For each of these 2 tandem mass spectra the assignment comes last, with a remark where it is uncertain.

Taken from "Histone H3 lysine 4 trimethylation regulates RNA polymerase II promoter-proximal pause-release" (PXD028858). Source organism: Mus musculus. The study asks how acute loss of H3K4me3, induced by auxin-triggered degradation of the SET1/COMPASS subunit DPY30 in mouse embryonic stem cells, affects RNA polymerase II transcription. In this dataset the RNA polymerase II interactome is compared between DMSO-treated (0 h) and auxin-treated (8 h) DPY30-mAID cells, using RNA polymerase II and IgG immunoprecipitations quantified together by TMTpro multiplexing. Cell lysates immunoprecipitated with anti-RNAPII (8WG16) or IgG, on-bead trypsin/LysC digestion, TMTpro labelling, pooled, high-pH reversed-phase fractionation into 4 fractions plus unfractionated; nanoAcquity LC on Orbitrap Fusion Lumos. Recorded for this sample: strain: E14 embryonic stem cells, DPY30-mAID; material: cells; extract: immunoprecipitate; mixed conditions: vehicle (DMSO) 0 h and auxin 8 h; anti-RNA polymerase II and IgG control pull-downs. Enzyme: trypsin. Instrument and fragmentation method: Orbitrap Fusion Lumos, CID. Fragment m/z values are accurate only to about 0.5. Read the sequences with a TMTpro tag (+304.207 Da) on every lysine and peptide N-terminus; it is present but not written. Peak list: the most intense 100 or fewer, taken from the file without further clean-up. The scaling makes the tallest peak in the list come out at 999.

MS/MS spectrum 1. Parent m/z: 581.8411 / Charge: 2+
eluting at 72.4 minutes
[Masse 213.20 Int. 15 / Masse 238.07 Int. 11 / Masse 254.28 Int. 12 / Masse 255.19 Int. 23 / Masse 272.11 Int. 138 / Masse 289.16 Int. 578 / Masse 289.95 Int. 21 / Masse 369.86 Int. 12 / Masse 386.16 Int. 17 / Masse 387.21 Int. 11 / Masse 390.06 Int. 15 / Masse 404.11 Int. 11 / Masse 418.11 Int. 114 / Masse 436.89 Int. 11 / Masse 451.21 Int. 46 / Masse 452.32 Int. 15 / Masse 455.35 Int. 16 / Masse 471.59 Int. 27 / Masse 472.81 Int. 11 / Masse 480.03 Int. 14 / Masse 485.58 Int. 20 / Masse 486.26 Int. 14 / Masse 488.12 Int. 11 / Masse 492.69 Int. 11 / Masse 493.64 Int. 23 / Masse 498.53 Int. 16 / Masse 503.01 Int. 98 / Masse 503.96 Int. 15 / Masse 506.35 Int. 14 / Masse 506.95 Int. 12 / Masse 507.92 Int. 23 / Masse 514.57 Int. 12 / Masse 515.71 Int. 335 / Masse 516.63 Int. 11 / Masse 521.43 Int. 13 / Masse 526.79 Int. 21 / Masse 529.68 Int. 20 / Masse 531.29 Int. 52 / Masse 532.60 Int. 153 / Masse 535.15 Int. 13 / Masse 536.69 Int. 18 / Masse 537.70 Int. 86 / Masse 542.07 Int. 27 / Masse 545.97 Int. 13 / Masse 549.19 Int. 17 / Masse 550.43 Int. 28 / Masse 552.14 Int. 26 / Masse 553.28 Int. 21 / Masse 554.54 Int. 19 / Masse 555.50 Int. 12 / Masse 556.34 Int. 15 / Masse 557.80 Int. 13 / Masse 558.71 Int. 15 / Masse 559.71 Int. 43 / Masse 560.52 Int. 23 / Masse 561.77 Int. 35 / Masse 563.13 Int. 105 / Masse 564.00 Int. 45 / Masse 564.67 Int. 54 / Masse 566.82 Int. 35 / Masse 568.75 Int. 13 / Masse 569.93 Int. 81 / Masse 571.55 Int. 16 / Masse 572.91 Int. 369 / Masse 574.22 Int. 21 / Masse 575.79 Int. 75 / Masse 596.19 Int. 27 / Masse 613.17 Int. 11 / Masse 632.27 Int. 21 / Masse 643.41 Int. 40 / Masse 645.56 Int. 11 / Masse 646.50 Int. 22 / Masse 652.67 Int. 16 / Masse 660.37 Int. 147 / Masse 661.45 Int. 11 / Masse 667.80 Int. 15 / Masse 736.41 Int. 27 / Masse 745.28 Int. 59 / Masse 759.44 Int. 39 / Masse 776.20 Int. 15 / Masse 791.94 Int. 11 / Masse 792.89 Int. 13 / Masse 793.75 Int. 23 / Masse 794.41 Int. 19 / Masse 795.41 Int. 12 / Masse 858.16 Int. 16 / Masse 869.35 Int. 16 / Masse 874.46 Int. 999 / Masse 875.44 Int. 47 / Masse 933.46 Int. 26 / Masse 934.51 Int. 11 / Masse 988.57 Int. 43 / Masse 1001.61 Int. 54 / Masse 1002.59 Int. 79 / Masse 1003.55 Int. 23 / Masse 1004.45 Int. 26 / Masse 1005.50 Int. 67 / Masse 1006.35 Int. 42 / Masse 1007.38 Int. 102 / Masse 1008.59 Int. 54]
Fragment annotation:
m/z 289.16: y2
m/z 503.01: y4
m/z 745.28: y6
m/z 418.11: b1
m/z 531.29: b2
m/z 660.37: b3
m/z 759.44: b4
m/z 874.46: b5
m/z 988.57: b6
m/z 272.11: y2-NH3
m/z 572.91: prec-H2O²⁺
m/z 503.96: y4 M+1
m/z 661.45: b3 M+1
m/z 875.44: b5 M+1
First choice: LLEVDNR, medium

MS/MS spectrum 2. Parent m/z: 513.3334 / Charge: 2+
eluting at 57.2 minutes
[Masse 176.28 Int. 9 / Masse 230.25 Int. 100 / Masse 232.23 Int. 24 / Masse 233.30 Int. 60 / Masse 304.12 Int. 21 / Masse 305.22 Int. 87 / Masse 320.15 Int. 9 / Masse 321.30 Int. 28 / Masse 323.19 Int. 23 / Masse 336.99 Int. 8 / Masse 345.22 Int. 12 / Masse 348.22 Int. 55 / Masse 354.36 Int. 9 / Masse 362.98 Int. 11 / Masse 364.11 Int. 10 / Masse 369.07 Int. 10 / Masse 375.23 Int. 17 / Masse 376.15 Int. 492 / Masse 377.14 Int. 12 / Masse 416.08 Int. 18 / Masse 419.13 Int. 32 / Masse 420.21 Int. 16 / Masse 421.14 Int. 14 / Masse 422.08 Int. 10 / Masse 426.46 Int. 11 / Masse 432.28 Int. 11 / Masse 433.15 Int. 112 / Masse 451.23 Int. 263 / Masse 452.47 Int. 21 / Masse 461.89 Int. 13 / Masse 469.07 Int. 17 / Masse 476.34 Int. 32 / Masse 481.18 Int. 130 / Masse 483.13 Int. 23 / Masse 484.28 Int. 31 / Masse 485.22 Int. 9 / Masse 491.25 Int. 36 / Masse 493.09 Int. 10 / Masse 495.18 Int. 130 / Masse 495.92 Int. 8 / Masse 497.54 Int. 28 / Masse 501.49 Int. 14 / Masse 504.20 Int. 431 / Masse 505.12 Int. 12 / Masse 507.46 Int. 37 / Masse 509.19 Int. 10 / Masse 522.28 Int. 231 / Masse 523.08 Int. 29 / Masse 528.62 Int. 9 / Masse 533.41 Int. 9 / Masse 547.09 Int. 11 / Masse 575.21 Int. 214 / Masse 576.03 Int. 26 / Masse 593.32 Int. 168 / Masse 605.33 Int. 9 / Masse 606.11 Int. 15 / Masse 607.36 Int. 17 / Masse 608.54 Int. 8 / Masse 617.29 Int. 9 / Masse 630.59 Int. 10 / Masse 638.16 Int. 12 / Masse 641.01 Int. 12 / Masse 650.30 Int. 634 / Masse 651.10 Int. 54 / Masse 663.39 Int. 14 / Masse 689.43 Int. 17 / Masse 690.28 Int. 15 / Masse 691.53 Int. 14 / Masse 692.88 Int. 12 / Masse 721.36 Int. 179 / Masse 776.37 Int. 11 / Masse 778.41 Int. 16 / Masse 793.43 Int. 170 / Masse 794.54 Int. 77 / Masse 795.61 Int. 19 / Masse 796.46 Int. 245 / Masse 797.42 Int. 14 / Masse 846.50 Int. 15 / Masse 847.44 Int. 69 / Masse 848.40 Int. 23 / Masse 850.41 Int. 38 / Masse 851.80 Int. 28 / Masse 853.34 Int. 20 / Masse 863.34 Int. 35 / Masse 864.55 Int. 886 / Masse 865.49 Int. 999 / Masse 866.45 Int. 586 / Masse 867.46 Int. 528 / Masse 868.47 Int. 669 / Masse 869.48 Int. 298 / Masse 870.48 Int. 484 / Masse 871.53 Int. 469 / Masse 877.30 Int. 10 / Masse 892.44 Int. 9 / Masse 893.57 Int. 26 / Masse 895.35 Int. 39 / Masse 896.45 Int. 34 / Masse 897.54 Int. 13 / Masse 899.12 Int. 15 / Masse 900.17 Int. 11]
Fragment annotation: none
First choice: no confident match